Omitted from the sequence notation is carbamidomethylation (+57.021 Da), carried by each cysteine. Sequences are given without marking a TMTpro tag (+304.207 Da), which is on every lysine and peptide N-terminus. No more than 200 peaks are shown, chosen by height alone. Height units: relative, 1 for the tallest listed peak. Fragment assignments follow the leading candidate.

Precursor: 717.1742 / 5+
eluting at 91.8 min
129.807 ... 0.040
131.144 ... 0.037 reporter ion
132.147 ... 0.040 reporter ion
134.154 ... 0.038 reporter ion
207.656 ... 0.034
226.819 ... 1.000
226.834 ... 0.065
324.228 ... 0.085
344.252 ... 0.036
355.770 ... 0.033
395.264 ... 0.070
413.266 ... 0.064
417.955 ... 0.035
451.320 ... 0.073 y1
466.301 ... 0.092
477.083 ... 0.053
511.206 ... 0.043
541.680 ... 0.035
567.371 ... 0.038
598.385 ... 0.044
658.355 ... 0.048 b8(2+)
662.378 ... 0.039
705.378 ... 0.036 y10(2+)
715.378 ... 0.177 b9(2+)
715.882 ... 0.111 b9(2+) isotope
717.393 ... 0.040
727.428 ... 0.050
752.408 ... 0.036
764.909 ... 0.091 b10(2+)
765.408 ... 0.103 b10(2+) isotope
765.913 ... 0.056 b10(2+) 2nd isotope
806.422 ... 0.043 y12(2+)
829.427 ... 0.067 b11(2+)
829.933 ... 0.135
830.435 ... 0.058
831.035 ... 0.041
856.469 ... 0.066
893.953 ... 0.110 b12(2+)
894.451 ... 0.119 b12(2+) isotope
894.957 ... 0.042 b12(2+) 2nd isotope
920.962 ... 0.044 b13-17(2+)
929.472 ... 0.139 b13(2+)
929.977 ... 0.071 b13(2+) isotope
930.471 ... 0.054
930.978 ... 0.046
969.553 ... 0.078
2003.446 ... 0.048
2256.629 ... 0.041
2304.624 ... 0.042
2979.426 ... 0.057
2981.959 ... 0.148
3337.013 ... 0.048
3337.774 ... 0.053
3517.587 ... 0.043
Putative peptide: HRLDVQFDNVEEAIAMSAMYAANHLK (probable)
Mods: only the fixed ones
Bonds covered: 9 of 25
Precursor neutral mass: 3580.835 Da

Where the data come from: Peptides were produced with trypsin as the protease. The instrument was Orbitrap Fusion Lumos.